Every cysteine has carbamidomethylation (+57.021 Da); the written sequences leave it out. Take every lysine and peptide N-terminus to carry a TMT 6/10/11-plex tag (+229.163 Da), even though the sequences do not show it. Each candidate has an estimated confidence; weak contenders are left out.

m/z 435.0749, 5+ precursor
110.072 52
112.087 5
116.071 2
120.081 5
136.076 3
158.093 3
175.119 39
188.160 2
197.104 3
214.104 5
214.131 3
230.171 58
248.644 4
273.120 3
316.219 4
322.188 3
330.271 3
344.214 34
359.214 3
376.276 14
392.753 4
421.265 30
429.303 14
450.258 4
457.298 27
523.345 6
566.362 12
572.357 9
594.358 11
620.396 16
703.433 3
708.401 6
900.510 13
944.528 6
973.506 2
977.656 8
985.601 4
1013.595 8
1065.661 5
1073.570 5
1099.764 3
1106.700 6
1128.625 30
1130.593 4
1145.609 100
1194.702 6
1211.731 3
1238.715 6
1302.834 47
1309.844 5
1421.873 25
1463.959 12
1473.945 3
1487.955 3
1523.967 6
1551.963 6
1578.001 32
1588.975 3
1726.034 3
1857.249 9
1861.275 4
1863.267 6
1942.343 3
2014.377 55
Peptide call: NIHNKEKPFK 0.99
Elemental formula: C89[13C]16H171N21[15N]4O23
Monoisotopic mass: 2170.3398 Da
Precursor mass error: -0.8 ppm
Share of listed intensity explained: 43%
Cleavages seen: 9 of 9
Residues the ladder does not order: none
Annotation: {"110.072": "imm(H)", "120.081": "imm(F)", "230.171": "tag ion", "316.219": "a1", "344.214": "b1", "376.276": "y1", "429.303": "a2", "457.298": "b2", "523.345": "y2", "566.362": "a3", "572.357": "y8+++", "594.358": "b3", "620.396": "y3", "708.401": "b4", "977.656": "y4", "1065.661": "b5", "1106.700": "y5", "1194.702": "b6", "1463.959": "y6", "1523.967": "a7", "1551.963": "b7", "1578.001": "y7"}

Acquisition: The sample under study is from Homo sapiens. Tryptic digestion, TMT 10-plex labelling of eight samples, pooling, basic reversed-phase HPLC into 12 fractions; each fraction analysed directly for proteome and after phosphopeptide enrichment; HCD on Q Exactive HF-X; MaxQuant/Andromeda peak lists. Recorded for this sample: strain: iPSC line with NKX2-1 GFP and SFTPC tdTomato reporters; material: iPSC-derived alveolar epithelial type 2 cells; genotype: doxycycline-inducible KRAS G12D in AAVS1; extract: whole proteome; tmt mix: doxycycline vs vehicle. The enzyme used for digestion was trypsin. MS instrument: Q Exactive HF-X. Where isotope peaks gave a fragment's charge, it was converted to its singly charged m/z.